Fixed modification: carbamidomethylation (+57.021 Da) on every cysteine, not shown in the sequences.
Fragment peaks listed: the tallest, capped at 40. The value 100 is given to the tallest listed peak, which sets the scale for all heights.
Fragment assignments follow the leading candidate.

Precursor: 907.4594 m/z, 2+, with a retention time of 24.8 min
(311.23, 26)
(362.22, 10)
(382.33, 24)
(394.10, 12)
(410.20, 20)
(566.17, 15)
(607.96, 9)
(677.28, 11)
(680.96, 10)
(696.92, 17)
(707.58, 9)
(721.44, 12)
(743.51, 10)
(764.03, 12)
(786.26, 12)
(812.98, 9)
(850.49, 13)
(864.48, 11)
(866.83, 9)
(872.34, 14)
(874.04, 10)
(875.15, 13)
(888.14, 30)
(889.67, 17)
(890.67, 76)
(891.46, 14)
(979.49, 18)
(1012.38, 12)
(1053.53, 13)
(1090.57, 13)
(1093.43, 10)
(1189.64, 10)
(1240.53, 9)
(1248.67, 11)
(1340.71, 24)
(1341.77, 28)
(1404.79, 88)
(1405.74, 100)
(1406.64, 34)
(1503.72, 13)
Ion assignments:
- b3, 311.23
- a4, 382.33
- b4, 410.20
- b7, 707.58
- y6, 721.44
- y13-H2O 2+, 743.51
- y7, 850.49
- y8, 979.49
- y9-NH3, 1090.57
- b10, 1093.43
- b11, 1240.53
- a12, 1340.71
- y12, 1404.79
- y13, 1503.72
Candidate peptides: {"PVNVPEAQEEM[Oxidation]KEVAK": "medium"}
Observed mass: 1812.904 Da

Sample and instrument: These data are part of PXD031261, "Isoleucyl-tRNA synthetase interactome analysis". Sample organism: Homo sapiens. Enzyme: trypsin. MS instrument: Orbitrap Fusion Lumos | fragmentation: CID. Fragment masses are of low resolution, good to about 0.5 m/z.